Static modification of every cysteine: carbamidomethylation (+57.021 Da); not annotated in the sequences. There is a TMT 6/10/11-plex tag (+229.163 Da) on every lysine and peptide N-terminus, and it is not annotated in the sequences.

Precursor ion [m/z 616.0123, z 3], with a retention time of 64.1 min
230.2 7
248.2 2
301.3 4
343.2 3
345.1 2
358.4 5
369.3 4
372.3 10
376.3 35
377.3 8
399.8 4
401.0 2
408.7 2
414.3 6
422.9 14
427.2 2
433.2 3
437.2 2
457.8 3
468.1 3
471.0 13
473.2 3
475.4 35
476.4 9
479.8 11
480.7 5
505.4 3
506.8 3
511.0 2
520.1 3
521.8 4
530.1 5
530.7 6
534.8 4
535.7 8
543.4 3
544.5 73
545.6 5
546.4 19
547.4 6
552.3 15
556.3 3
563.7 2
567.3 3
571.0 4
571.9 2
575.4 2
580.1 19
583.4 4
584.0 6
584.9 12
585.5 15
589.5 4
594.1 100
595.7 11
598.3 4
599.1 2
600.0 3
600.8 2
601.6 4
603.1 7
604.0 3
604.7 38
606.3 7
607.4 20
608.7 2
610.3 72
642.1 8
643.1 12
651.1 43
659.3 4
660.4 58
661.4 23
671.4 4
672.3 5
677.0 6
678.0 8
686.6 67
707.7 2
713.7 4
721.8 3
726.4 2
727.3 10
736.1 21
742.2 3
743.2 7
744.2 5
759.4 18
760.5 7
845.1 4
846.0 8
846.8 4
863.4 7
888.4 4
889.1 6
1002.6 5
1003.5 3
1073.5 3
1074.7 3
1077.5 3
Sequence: AFTGHTNEVNAVK
Probability: 99%
Modified residues: only the fixed ones
Chemical formula: C76[13C]8H134N20[15N]2O24
Error: +0.0 ppm
Share of listed intensity explained: 64%
Cleavages seen: 10 of 12
Taxon: Paratrimastix pyriformis
Fragment ions: 301.3 b1 | 372.3 b5(2+) | 376.3 y1 | 377.3 y1 13C | 422.9 b6(2+) | 471.0 b7-H2O(2+) | 475.4 y2 | 476.4 y2 13C | 479.8 b7(2+) | 544.5 b8(2+) | 546.4 y3 | 547.4 y3 13C | 552.3 y8(2+) | 584.9 b9-H2O(2+) | 594.1 b9(2+) | 606.3 b4 | 610.3 prec-H2O(3+) | 651.1 b10(2+) | 660.4 y4 | 661.4 y4 13C | 686.6 b11(2+) | 727.3 b12-NH3(2+) or b12-H2O(2+) | 736.1 b12(2+) | 759.4 y5 | 760.5 y5 13C | 1002.6 y7 | 1003.5 y7 13C

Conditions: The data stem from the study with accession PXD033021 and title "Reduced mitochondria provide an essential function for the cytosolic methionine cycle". The sample under study is from Paratrimastix pyriformis. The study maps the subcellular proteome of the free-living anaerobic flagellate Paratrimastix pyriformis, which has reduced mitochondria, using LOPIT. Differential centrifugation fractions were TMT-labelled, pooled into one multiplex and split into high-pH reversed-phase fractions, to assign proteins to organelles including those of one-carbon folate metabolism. The sample: material: cells; tmt channels: differential centrifugation subcellular fractions (LOPIT). Proteins were proteolysed with trypsin. Setup: Orbitrap Fusion, CID. Fragment m/z values are accurate only to about 0.5.